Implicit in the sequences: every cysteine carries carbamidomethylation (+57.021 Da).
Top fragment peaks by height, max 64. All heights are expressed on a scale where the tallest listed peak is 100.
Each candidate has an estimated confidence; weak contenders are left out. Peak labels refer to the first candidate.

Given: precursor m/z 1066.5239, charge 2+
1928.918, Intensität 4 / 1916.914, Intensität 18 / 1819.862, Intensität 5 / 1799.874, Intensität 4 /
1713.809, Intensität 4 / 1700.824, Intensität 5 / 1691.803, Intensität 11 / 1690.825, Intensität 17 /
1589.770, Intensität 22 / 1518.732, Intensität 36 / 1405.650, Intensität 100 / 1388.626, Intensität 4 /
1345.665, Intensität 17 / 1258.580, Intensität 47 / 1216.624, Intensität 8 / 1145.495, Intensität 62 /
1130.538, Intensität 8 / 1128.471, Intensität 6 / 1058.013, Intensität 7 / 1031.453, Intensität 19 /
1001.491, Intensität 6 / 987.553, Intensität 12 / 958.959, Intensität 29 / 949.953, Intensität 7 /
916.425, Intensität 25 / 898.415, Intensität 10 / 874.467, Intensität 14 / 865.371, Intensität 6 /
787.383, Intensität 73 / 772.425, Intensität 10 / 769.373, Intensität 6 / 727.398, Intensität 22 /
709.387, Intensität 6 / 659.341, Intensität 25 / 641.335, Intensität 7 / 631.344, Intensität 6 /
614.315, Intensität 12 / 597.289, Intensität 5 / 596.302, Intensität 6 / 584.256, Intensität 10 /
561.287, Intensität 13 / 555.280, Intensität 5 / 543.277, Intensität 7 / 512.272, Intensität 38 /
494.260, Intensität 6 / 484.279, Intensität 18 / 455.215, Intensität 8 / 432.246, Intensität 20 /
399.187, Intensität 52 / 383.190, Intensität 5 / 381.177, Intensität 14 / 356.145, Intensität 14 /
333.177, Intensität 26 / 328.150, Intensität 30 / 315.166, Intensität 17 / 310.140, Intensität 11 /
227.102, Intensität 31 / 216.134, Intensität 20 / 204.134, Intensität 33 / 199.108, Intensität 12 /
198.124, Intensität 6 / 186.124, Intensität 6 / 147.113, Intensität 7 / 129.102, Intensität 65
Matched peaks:
m/z 147.113: y1 +K
m/z 204.134: y2 +G
m/z 333.177: y3 +E
m/z 432.246: y4 +V
m/z 561.287: y5 +E
m/z 787.383: y7 +PE
m/z 916.425: y8 +E
m/z 1031.453: y9 +D
m/z 1145.495: y10 +N
m/z 1258.580: y11 +I
m/z 1405.650: y12 +F
m/z 1518.732: y13 +I
m/z 1589.770: y14 +A
m/z 1690.825: y15 +T
m/z 1819.862: y16 +E
m/z 1916.914: y17 +P
m/z 958.959: y17++
m/z 216.134: b2 +SK
m/z 543.277: b5 +PET
m/z 614.315: b6 +A
m/z 727.398: b7 +I
m/z 874.467: b8 +F
m/z 987.553: b9 +I
m/z 1216.624: b11 +ND
m/z 1345.665: b12 +E
m/z 1799.874: b16
m/z 1928.918: b17 +E
m/z 129.102: y1-H2O
m/z 186.124: y2-H2O
m/z 315.166: y3-H2O
m/z 769.373: y7-H2O
m/z 898.415: y8-H2O
m/z 1128.471: y10-NH3
m/z 1388.626: y12-NH3
m/z 949.953: y17-H2O++
m/z 198.124: b2-H2O
m/z 199.108: b2-NH3
m/z 596.302: b6-H2O
m/z 597.289: b6-NH3
m/z 709.387: b7-H2O
m/z 1058.013: prec-NH3++
m/z 227.102: internal PE
m/z 310.140: internal PET-H2O
m/z 328.150: internal PET
m/z 356.145: internal EPE
m/z 399.187: internal PETA
m/z 455.215: internal PEEV
m/z 512.272: internal PETAI
m/z 584.256: internal PEEVE
m/z 659.341: internal PETAIF
Putative peptide: SKPETAIFINDEPEEVEGK - 0.99
Formula: C93H146N22O35
Calculated mass: 2131.0321 Da
Mass error: +0.5 ppm
Bond coverage: 16 of 18
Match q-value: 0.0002
Precursor neutral mass: 2131.033 Da

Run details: Sample details: organism: Metallosphaera javensis and Candidatus Micrarchaeota ARM-1; material: whole cells; treatment: co-culture with symbiont ARM-1. Proteins were digested with trypsin. Fragmentation: HCD; instrument: Orbitrap Exploris 480.